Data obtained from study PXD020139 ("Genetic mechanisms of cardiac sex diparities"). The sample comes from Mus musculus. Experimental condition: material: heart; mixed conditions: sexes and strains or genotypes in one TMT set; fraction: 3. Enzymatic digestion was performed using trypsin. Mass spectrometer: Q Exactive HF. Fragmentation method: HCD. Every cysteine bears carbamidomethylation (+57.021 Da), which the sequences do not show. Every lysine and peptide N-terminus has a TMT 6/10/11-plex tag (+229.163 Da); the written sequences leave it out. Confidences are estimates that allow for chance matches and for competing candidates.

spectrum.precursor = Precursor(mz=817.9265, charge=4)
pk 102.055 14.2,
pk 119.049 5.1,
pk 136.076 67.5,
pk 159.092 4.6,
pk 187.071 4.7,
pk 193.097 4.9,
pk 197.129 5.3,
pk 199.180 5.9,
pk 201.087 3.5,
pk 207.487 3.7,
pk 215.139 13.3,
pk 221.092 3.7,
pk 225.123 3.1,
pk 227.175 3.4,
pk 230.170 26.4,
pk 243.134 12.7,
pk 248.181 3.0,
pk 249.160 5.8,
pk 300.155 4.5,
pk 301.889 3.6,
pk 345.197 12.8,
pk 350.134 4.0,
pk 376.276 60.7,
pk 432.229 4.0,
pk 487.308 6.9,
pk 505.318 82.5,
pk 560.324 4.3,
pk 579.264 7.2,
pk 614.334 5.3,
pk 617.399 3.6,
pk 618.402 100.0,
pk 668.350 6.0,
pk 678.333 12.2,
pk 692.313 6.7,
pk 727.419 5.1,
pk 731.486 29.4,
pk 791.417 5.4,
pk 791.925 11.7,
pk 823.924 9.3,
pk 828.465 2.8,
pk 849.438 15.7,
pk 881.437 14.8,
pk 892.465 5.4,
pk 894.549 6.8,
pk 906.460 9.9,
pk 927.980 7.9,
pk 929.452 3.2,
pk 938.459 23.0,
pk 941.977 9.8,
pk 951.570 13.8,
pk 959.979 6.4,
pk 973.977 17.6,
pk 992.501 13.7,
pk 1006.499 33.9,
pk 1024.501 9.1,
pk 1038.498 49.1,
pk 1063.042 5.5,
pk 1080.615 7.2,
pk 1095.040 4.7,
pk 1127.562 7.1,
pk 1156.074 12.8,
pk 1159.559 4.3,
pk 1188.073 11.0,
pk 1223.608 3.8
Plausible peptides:
* DSM(ox)VLTWTRPVDDGGAEIEGYILEK [99%]
Matched intensity: 79% | Species: Mus musculus | Neutral mass: 3267.677 Da | Residues whose order the peaks leave open: W7-R9, P10-D12
Ion assignments:
102.055 → Imm-E
136.076 → Imm-Y
159.092 → Imm-W
187.071 → internal EG
193.097 → internal GY-CO
197.129 → internal PV
199.180 → internal IL-CO
201.087 → internal AE
215.139 → internal LT
221.092 → internal GY
225.123 → internal EI-H2O
227.175 → internal IL
230.170 → intact tag
243.134 → internal EI
300.155 → internal IEG
345.197 → b1
350.134 → internal EGY
376.276 → y1
432.229 → b2
487.308 → y2-H2O
505.318 → y2
579.264 → b3
614.334 → b4-CH4SO
618.402 → y3
668.350 → b9 2+
678.333 → b4
727.419 → b5-CH4SO
731.486 → y4
791.417 → b5
823.924 → b12 2+
828.465 → b6-CH4SO
881.437 → b13 2+
892.465 → b6
894.549 → y5
929.452 → b15-H2O 2+
938.459 → b15 2+
951.570 → y6
973.977 → b16 2+
1038.498 → b17 2+
1080.615 → y7
1095.040 → b18 2+
1159.559 → b19 2+
1188.073 → b20 2+